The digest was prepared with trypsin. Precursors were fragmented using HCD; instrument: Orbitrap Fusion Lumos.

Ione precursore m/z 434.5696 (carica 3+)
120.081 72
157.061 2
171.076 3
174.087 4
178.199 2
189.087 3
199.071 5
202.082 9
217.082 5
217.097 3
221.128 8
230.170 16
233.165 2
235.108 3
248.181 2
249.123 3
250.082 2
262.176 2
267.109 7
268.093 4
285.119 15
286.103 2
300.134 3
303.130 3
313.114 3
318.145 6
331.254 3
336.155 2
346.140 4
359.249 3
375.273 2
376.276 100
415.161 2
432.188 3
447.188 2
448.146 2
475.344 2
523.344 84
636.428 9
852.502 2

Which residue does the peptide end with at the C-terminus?
Lysine, symbol K.

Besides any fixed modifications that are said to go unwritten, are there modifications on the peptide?
Yes, it is modified: a TMT 6/10/11-plex tag on K9.

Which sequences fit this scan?
1. NSTFSELFK[TMT6plex], 0.99

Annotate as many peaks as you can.
120.081 immonium F, 171.076 int(ST-H2O), 174.087 a2, 189.087 int(ST), 199.071 int(SE-H2O), 202.082 b2, 217.082 int(SE), 217.097 int(FS-H2O), 221.128 int(TF-CO), 230.170 cleaved tag, 235.108 int(FS), 249.123 int(TF), 262.176 y2²⁺, 285.119 b3-H2O, 286.103 b3-NH3, 303.130 b3, 318.145 int(STF-H2O), 336.155 int(STF), 359.249 y1-NH3, 376.276 y1, 432.188 b4-H2O, 523.344 y2, 636.428 y3, 852.502 y5

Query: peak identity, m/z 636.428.
Identity of m/z 636.428: y3 - the last 3 residues (LFK), charge 1+.